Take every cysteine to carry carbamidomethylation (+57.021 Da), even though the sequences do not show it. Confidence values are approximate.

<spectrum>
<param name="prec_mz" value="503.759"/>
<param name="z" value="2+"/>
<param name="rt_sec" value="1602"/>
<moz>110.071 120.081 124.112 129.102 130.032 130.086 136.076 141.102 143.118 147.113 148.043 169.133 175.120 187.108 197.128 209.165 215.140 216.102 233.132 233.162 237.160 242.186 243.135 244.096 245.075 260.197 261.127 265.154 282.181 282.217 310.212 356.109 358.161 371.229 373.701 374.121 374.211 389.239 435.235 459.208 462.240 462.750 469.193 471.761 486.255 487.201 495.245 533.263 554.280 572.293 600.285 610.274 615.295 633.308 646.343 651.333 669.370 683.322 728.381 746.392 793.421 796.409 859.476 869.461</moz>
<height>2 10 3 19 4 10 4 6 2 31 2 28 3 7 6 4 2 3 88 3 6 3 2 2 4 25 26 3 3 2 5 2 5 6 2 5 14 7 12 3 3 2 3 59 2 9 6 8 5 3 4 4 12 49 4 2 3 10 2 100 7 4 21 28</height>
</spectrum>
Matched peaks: 147.11 y1 +K, 260.20 y2 +L, 389.24 y3 +E, 633.31 y5 +ED, 746.39 y6 +L, 373.70 y6^2+, 859.48 y7 +L, 261.13 b2 +M[+15.9949]L, 374.21 b3 +L, 129.10 y1-18, 130.09 y1-17, 242.19 y2-18, 371.23 y3-18, 486.26 y4-18, 615.30 y5-18, 728.38 y6-18, 197.13 b2-64, 310.21 b3-64, 554.28 b5-64, 683.32 b6-64, 796.41 b7-64, 233.13 a2, 471.76 precursor-64^2+, 495.25 precursor-17^2+, 215.14 internal-LE-28, 243.14 internal-LE, 245.08 internal-ED, 356.11 internal-EDE-18, 358.16 internal-LED, 374.12 internal-EDE, 487.20 internal-LEDE
Rank 1: M[+15.9949]LLEDELK, probability 99%
Modified residues: oxidation on M1
Share of listed intensity explained: 75%
Backbone bonds with an ion: 6 of 7

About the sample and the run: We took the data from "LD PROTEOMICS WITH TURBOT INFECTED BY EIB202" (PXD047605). This one is from Scophthalmus maximus. Sample conditions: material: liver lipid droplets; time: 48 hours post-injection; treatment: PBS injection (control). Proteolysis: trypsin. Precursors were fragmented using HCD; instrument: Q Exactive HF.